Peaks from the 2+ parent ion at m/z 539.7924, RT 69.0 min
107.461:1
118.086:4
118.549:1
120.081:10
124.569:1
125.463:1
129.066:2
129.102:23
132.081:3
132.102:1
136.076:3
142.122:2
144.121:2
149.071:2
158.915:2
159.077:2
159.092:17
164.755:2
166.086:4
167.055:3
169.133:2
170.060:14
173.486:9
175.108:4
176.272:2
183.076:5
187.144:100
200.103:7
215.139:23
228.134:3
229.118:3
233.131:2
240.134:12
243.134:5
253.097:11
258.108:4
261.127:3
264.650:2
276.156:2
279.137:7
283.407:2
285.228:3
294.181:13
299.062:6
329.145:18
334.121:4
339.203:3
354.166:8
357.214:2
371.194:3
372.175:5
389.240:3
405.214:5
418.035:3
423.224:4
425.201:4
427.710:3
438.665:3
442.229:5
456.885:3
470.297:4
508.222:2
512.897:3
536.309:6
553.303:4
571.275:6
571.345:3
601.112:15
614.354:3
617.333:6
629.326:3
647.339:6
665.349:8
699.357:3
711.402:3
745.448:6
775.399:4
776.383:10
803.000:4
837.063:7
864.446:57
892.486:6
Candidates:
  TLAQELEKF (99%)
Modified residues: none; Theoretical neutral mass: 1077.5706 Da; Mass error: -0.4 ppm; Share of listed intensity explained: 53%; Bonds covered: 6 of 8; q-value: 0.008; Residues whose order the peaks leave open: T1-L2, A3-Q4
Annotated peaks:
120.081 F immonium
166.086 y1
187.144 a2
200.103 AQ internal
215.139 b2
243.134 EL internal
258.108 QE internal
294.181 y2
329.145 AQE internal
354.166 ELE-H2O internal
371.194 QEL internal
372.175 ELE internal
405.214 y3-H2O
423.224 y3
442.229 LAQE internal
536.309 y4
647.339 y5-H2O
665.349 y5
775.399 y6-H2O
776.383 y6-NH3
864.446 y7

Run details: The sample material stems from Homo sapiens. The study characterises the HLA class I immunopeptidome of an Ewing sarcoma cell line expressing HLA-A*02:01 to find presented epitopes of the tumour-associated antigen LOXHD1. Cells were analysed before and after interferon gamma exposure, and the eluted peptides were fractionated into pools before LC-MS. Recorded for this sample: run type: fraction series; strain: SK-N-MC expressing HLA-A*02:01; material: cells; health: Ewing sarcoma; treatment: untreated; extract: HLA class I peptides (bb7.2 immunoprecipitation); fraction: 9. Note that the peptides were measured with no protease digestion. Instrument of acquisition: Orbitrap Fusion.